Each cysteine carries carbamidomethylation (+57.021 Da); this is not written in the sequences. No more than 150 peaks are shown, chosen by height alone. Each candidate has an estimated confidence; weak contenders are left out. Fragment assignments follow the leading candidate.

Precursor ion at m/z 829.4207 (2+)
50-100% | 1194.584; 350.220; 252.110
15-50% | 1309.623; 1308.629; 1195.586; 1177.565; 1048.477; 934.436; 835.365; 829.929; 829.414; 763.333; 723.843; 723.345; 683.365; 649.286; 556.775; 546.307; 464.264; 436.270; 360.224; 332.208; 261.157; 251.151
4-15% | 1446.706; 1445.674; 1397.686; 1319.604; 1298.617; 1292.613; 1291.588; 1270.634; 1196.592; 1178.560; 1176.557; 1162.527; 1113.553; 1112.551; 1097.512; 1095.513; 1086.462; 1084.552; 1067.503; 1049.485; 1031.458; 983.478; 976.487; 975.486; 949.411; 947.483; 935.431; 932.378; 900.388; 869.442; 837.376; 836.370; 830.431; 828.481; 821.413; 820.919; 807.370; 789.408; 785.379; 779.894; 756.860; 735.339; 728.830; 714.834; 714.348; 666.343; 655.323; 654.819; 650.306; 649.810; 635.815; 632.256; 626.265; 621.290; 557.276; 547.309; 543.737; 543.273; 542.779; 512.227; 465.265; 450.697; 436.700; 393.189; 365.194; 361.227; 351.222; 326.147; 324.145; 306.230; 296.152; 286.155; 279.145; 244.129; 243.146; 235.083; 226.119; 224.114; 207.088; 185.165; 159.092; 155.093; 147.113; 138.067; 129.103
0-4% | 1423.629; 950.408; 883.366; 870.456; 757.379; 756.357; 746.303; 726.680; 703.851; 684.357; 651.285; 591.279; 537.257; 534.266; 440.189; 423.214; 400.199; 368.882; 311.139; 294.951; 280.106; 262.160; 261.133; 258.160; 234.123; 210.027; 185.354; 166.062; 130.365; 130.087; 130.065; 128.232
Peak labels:
y(9): 1194.584
b(3): 350.220
int. HN: 252.110
y(9) isotope: 1195.586
y(2): 261.157
b(4): 464.264
y(4): 546.307
y(11)++: 723.345
y(10): 1308.629
int. PNNWHW: 835.365
y(10) isotope: 1309.623
y(5): 683.365
int. PNNWH: 649.286
y(3): 360.224
y(11)++ isotope: 723.843
int. LH: 251.151
b(9)++: 556.775
b(3)-H2O: 332.208
a(4): 436.270
y(9)-NH3: 1177.565
int. HN-CO: 224.114
b(8): 975.486
y(1)-H2O: 129.103
b(9): 1112.551
imm(W): 159.092
b(10)++: 649.810
int. WH: 324.145
b(3) isotope: 351.222
a(2): 185.165
int. PNNWHW isotope: 836.370
y(9) 2nd isotope: 1196.592
y(11)-NH3++: 714.834
y(2)-NH3: 244.129
int. LHN: 365.194
y(10)-NH3: 1291.588
b(9) isotope: 1113.553
b(10)++ isotope: 650.306
y(9)-NH3 isotope: 1178.560
b(4) isotope: 465.265
b(11): 1397.686
y(1): 147.113
b(10): 1298.617
y(5)-NH3: 666.343
int. PNNW: 512.227
a(9): 1084.552
y(4) isotope: 547.309
y(10)++: 654.819
b(9)++ isotope: 557.276
p-NH3++: 820.919
b(8) isotope: 976.487
y(6): 869.442
a(10): 1270.634
b(9)-NH3: 1095.513
b(12)++ isotope: 756.860
y(7): 983.478
b(7): 789.408
y(8): 1097.512
a(8): 947.483
y(12)++: 779.894
y(11): 1445.674
int. WV: 286.155
int. WH-CO: 296.152
int. NPN: 326.147
y(3) isotope: 361.227
y(10)++ isotope: 655.323
int. PNNWHW 2nd isotope: 837.376
y(2)-H2O: 243.146
y(2) isotope: 262.160
b(12)++: 756.357
int. WVN: 400.199
int. HWV: 423.214
y(1)-NH3: 130.087
int. WV-CO: 258.160
int. HWVN: 537.257
int. NPNN: 440.189
Possible identities:
1) VLHNPNNWHWVNK (99%)
Mods: none; Mass error: -0.3 ppm; Share of listed intensity explained: 73%; Measured neutral mass: 1656.827 Da

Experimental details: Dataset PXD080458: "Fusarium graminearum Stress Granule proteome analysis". Sample from Fusarium graminearum. The study characterises heat shock-induced stress granule-like structures in the wheat pathogen Fusarium graminearum, using purification followed by RNA-seq and proteomics. Proteins in the stress granule-enriched fraction were compared with whole-cell lysate under heat shock to find putative stress granule components, such as the mRNA export factor FgYra1. Recorded for this sample: extract: stress granule-enriched fraction. Proteolysis: trypsin. The instrument used was Q Exactive.